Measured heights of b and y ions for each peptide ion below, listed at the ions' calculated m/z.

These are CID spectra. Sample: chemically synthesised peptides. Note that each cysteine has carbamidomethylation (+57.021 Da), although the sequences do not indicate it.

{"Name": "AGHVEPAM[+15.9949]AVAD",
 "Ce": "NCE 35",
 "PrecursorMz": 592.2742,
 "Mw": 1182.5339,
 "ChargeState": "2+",
 "peaks": [[205.08,5,"y2+"],[375.19,1,"y4+"],[405.18,2,"b8++"],[440.70,11,"b9++"],[490.24,77,"b10++"],[494.24,9,"b5+"],[522.22,1,"y5+"],[525.76,100,"b11++"],[528.24,4,"y10++"],[556.76,6,"y11++"],[662.33,1,"b7+"],[690.31,10,"y7+"],[809.36,5,"b8+"],[880.40,9,"b9+"],[979.47,19,"b10+"]]}

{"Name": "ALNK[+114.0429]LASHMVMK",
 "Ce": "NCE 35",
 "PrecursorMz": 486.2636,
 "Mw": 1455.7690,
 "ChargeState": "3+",
 "peaks": [[147.11,1,"y1+"],[185.13,7,"b2+"],[278.15,2,"y2+"],[299.17,2,"b3+"],[323.16,4,"y5++"],[366.68,5,"y6++"],[377.22,2,"y3+"],[402.20,8,"y7++"],[458.74,12,"y8++"],[475.26,8,"b8++"],[508.26,4,"y4+"],[541.31,6,"b4+"],[579.81,11,"y9++"],[590.32,5,"b10++"],[636.83,100,"y10++"],[645.32,3,"y5+"],[654.39,3,"b5+"],[655.84,5,"b11++"],[693.37,6,"y11++"],[725.43,1,"b6+"],[732.35,5,"y6+"],[803.39,3,"y7+"],[916.47,2,"y8+"]]}

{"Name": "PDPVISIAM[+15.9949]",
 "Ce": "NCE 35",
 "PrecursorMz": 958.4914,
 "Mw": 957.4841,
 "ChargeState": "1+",
 "peaks": [[310.14,25,"b3+"],[350.17,2,"y3+"],[409.21,47,"b4+"],[437.21,18,"y4+"],[522.29,87,"b5+"],[550.29,29,"y5+"],[609.32,42,"b6+"],[722.41,57,"b7+"],[746.41,72,"y7+"],[793.45,100,"b8+"],[861.44,1,"y8+"]]}

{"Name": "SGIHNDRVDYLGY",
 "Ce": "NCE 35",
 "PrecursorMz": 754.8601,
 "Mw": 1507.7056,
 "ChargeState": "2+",
 "peaks": [[239.10,1,"y2+"],[352.19,3,"y3+"],[395.20,13,"b4+"],[440.23,1,"b8++"],[497.74,37,"b9++"],[509.25,3,"b5+"],[515.25,4,"y4+"],[579.27,96,"b10++"],[624.27,6,"b6+"],[626.29,45,"y10++"],[630.28,1,"y5+"],[635.81,100,"b11++"],[664.32,57,"b12++"],[682.83,3,"y11++"],[711.34,2,"y12++"],[780.37,4,"b7+"],[879.44,8,"b8+"],[885.45,8,"y7+"],[994.47,24,"b9+"],[1000.47,7,"y8+"],[1114.52,19,"y9+"],[1157.53,17,"b10+"],[1251.58,5,"y10+"],[1270.62,5,"b11+"],[1327.64,2,"b12+"]]}

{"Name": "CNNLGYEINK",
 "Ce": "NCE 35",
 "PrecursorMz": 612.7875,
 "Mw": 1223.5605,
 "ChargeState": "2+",
 "peaks": [[261.16,13,"y2+"],[275.08,13,"b2+"],[374.24,10,"y3+"],[389.12,19,"b3+"],[502.21,31,"b4+"],[503.28,33,"y4+"],[532.77,2,"y9++"],[559.23,6,"b5+"],[666.35,10,"y5+"],[722.29,8,"b6+"],[723.37,100,"y6+"],[836.45,25,"y7+"],[851.34,6,"b7+"],[950.49,24,"y8+"],[964.42,8,"b8+"],[1064.54,2,"y9+"],[1078.46,5,"b9+"]]}

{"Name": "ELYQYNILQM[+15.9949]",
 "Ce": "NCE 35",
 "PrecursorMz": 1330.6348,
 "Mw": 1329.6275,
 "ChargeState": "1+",
 "peaks": [[406.20,5,"b3+"],[407.20,5,"y3+"],[520.28,9,"y4+"],[534.26,5,"b4+"],[634.32,20,"y5+"],[697.32,7,"b5+"],[797.39,23,"y6+"],[811.36,16,"b6+"],[924.45,100,"b7+"],[925.44,20,"y7+"],[1037.53,80,"b8+"],[1088.51,27,"y8+"],[1165.59,95,"b9+"],[1201.59,4,"y9+"]]}